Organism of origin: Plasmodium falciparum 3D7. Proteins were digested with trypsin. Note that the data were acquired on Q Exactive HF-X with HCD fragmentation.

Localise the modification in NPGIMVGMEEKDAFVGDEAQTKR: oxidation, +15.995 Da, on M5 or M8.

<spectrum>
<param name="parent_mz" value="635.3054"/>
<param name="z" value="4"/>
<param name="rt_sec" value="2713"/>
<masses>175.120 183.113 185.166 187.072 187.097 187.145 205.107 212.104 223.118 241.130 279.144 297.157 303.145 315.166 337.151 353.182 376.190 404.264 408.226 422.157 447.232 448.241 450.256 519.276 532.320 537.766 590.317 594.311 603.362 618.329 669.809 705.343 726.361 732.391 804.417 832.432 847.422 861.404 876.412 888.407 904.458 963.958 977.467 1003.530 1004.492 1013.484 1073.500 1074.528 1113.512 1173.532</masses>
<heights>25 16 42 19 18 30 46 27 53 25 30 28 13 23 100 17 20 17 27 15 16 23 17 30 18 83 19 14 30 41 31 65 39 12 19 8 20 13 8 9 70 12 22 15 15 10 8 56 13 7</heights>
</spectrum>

The peptide is NPGIMVGM[Oxidation]EEKDAFVGDEAQTKR, with the modification on M8. y17(2+) at 963.958 and y18(2+) at 1013.484 will fit M8 but will not fit M5.

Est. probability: 0.95
Assigned peaks: 175.120 -> y1 | 404.264 -> y3 | 532.320 -> y4 | 603.362 -> y5 | 732.391 -> y6 | 847.422 -> y7 | 904.458 -> y8 | 1003.530 -> y9 | 963.958 -> y17(2+) | 1013.484 -> y18(2+) | 212.104 -> b2 | 1004.492 -> y18-H2O(2+) | 594.311 -> b6-H2O | 1173.532 -> b22-H2O(2+) | 241.130 -> a3 | 315.166 -> internal-KDA